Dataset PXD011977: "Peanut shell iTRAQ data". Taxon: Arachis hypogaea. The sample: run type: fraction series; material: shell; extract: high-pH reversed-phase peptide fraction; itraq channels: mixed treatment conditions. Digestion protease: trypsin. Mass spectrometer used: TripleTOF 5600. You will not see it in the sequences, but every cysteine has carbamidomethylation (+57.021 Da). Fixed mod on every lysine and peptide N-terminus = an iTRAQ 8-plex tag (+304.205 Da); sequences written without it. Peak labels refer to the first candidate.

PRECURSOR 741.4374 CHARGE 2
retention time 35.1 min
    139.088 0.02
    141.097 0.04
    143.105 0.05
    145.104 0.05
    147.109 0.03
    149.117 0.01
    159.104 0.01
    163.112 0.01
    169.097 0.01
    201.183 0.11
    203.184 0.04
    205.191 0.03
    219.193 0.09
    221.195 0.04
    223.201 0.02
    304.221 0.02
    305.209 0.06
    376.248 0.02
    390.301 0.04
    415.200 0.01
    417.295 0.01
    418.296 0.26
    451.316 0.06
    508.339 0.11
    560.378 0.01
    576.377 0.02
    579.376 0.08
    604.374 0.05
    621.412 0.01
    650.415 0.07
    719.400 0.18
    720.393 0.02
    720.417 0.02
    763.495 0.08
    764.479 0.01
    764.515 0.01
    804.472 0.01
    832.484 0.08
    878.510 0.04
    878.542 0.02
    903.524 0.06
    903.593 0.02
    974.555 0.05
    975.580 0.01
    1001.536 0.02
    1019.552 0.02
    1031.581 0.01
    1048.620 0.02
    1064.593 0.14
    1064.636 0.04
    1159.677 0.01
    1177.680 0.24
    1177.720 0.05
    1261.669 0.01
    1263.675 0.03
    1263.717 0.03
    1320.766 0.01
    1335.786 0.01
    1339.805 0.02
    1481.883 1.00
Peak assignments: y1 451.316, y2 508.339, y3 579.376, y4 650.415, y5 763.495, y7 1064.593, b1 418.296, b2 604.374, b3 719.400, b4 832.484, b5 903.524, b6 974.555, b7 1031.581, a1 390.301, a2 576.377, prec 1481.883, whole tag 305.209
Sequence: LWDLAAGK
Match confidence: 0.99
PTMs: only the fixed ones | Elemental formula: C55[13C]14H112N16[15N]2O17 | Calculated monoisotopic mass: 1480.8863 Da | Error: -17.6 ppm | Bonds covered: 7 of 7 | Protein: Uncharacterized protein (Ahy_B05g075272, A0A444Z0X7) | Residues the ladder does not order: none